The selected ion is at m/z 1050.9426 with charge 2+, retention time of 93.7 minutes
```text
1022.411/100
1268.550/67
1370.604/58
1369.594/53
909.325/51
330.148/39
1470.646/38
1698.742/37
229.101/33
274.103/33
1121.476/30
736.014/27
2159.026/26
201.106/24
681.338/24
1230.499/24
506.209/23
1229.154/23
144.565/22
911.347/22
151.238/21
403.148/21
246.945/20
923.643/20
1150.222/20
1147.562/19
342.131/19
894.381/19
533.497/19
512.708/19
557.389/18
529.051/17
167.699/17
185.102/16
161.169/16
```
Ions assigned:
mz,ion
506.209,y4
909.325,y7
1022.411,y8
1121.476,y9
1268.550,y10
1369.594,y11
1470.646,y12
1698.742,y14
274.103,b3
403.148,b4
201.106,internal-PM-CO
229.101,internal-PM
330.148,internal-PMT
342.131,internal-DEP
1370.604,y11 M+1
Proposed peptide: SADEPMTTFVLC(cam)NEC(cam)GNR
Posterior probability: 99%
Close rivals: n/a
Modified residues: carbamidomethylation on C12 and carbamidomethylation on C15
Chemical formula: C84H133N25O32S3
Calculated monoisotopic mass: 2099.8711 Da
Share of listed intensity explained: 60%
Bond coverage: 9 of 17
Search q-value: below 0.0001
Protein: Transcription elongation factor A (SII), 3 (tcea3, A0A8C4HBP5)
Location: 736-753
Organism: Dicentrarchus labrax
Measured neutral mass: 2099.871 Da

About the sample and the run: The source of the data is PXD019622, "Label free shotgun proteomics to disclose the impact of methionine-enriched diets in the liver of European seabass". Sampled organism(s): Dicentrarchus labrax. Sample conditions: material: liver; time: 85 days of feeding. The digesting enzyme was trypsin. Acquired on Q Exactive.